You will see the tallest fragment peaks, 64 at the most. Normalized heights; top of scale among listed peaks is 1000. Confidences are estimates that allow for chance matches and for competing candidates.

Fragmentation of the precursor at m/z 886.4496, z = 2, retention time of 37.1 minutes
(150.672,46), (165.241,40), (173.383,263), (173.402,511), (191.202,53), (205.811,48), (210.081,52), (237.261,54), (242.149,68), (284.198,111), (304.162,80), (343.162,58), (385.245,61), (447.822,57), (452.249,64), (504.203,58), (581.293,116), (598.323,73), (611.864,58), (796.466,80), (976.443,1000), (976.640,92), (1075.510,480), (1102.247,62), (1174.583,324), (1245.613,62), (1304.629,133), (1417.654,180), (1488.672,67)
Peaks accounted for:
| m/z | ion |
|---|---|
| 304.162 | y2 +ER |
| 976.443 | y8 |
| 1075.510 | y9 +V |
| 1174.583 | y10 +V |
| 1417.654 | y12 +NE |
| 284.198 | b3 +IGL |
| 598.323 | b6 +ANE |
| 796.466 | b8 +VV |
| 452.249 | b5-NH3 |
| 581.293 | b6-NH3 |
| 242.149 | internal-GLA |
| 343.162 | internal-NEV |
Candidate: IGLANEVVPSQ[Deamidated]LMDER, probability 0.80

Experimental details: organism=Ferrimicrobium acidiphilum DSM 19497. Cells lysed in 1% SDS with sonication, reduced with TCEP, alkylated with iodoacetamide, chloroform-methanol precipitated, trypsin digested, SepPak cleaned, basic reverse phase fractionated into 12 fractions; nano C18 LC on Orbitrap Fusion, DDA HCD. Conditions of this sample: run type: fraction series; strain: DSM 19497; material: cells; fraction: basic reverse phase fraction 08. Digest: trypsin. Precursors were fragmented using HCD; instrument: Orbitrap Fusion.